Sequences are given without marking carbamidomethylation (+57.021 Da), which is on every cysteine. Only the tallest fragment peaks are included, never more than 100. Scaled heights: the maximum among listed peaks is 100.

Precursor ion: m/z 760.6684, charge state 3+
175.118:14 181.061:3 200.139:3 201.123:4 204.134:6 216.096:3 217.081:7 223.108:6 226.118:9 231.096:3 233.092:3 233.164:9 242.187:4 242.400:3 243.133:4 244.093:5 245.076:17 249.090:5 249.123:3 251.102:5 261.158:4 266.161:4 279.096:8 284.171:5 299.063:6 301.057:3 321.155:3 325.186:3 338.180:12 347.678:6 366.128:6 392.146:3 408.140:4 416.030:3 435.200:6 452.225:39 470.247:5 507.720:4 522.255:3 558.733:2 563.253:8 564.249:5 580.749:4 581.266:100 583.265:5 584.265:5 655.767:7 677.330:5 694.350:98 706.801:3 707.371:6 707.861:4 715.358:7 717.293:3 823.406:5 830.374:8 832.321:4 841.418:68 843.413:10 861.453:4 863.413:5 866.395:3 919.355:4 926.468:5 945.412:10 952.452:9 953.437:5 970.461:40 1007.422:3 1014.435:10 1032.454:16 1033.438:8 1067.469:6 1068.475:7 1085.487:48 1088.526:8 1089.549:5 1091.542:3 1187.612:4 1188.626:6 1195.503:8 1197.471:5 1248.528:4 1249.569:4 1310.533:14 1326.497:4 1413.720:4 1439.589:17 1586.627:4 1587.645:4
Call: IKENTEDDSYDEFLENYR, confident, 99%
Calculated mass: 2278.9866 Da
Precursor error: -1.4 ppm
Explained intensity: 77%
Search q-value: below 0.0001
Ions assigned: 581.266: y4, 694.350: y5, 841.418: y6, 1085.487: y8, 970.461: y7, 452.225: y3, 245.076: ED internal, 1439.589: b12, 1032.454: b9, 1310.533: b11, 175.118: y1, 338.180: y2, 1014.435: b9-18, 945.412: b8, 952.452: y7-18, 233.164: FL-28 internal, 830.374: b7, 279.096: YD internal, 563.253: y4-18, 1195.503: b10, 655.767: b11(2+), 715.358: b6, 1068.475: y8-17, 217.081: ED-28 internal, 347.678: y5(2+), 1067.469: y8-18, 223.108: SY-28 internal, 435.200: y3-17, 366.128: DSY internal, 953.437: y7-17, 251.102: SY internal, 677.330: y5-17, 244.093: EN internal, 823.406: y6-18, 242.187: b2, 243.133: LE internal, 408.140: YDE internal, 507.720: b9-18(2+), 261.158: FL internal, 1586.627: b13, 231.096: TE internal, 392.146: DEF internal, 717.293: y11-17(2+), 216.096: NT internal, 233.092: SY-18 internal, 321.155: y2-17

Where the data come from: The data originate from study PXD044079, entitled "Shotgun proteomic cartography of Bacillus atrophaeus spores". Source organism: Bacillus atrophaeus ATCC 9372. Experimental condition: strain: ATCC 9372; material: spores; extract: SDS-PAGE single band, trypsin digest. enzyme=trypsin. For these measurements the instrument was Q Exactive HF.